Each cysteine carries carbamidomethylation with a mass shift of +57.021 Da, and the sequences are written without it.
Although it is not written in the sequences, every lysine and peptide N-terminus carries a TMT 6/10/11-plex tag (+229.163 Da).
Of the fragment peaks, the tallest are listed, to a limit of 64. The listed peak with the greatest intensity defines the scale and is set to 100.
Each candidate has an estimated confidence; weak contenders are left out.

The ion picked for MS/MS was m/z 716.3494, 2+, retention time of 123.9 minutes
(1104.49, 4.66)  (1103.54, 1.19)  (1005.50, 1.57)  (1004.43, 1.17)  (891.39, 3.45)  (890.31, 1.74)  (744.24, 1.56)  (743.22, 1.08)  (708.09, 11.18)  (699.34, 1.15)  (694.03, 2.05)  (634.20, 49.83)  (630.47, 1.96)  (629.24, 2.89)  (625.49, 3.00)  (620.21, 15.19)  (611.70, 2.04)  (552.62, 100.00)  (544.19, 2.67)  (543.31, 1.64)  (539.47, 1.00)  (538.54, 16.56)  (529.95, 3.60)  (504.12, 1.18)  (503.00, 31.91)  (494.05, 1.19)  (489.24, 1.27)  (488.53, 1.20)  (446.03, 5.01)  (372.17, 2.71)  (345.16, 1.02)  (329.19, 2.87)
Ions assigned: 552.62 b7(2+), 634.20 b8(2+), 503.00 b6(2+), 629.24 b3, 329.19 y2, 372.17 b4(2+), 544.19 y8(2+), 1103.54 b7, 1004.43 b6
Peptide candidates:
1) DFHNFNVYF [0.99]
PTMs: only the fixed ones
Theoretical neutral mass: 1430.6822 Da
Error: +1.4 ppm
Explained intensity: 70%
Bond coverage: 6 of 8
Neutral mass: 1430.684 Da
Specificity: one end was not made by the enzyme
Stretches of unproven order: F2-H3, F5-N6

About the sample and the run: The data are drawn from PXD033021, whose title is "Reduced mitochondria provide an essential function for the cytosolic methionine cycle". The sample was obtained from Paratrimastix pyriformis. The sample: material: cells; tmt channels: differential centrifugation subcellular fractions (LOPIT). The sample was digested using trypsin. Acquired on Orbitrap Fusion with CID. Fragments were measured at unit resolution, so match them within 0.5 m/z.